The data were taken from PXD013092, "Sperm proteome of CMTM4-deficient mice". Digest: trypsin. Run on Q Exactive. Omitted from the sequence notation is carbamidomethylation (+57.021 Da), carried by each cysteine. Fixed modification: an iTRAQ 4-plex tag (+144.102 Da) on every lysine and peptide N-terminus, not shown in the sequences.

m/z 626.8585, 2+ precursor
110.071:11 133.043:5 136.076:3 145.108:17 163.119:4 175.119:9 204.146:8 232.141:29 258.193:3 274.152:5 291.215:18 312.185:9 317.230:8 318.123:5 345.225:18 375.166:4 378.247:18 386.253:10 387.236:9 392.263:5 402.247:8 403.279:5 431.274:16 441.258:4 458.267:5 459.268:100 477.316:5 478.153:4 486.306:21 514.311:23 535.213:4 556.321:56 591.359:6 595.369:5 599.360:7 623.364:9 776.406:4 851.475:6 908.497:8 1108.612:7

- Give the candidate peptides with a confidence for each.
  SLGPYNVSK (near certain, 99%)

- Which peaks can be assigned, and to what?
  y1 at 291.215, y2 at 378.247, y3 at 477.316, y4 at 591.359, y6 at 851.475, y7 at 908.497, b1 at 232.141, b2 at 345.225, b3 at 402.247, b6 at 776.406, a1 at 204.146, a2 at 317.230, internal PYN at 375.166, immonium Y at 136.076, tag ion at 145.108